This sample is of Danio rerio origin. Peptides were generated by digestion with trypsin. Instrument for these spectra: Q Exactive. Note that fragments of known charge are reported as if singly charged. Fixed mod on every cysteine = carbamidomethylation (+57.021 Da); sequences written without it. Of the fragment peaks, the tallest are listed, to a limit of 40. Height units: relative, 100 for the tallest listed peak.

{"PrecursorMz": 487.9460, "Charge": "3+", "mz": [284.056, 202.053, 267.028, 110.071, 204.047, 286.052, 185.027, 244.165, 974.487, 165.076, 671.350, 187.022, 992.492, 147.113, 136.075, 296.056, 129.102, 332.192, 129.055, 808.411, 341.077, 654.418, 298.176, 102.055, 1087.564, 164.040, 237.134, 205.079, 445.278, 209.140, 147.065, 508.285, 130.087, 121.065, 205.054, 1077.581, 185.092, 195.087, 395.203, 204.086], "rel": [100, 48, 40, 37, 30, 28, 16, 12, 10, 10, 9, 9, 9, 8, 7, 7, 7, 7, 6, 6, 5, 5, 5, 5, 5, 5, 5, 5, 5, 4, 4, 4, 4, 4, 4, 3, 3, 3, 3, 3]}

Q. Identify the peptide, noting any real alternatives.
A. HGSIIYHPSILPK [0.99]

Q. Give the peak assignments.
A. 110.071 = imm H | 244.165 = y2 | 974.487 = b9-H2O | 671.350 = b6 | 992.492 = b9 | 147.113 = y1 | 136.075 = imm Y | 129.102 = y1-H2O | 808.411 = b7 | 654.418 = y6 | 298.176 = int(PSI) | 1087.564 = b10-H2O | 508.285 = b5 | 130.087 = y1-NH3 | 195.087 = b2 | 395.203 = b4

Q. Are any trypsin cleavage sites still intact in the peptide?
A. None present.

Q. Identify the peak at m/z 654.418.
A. mz=654.418; ion=y6; description=the last 6 residues (PSILPK), charge 1+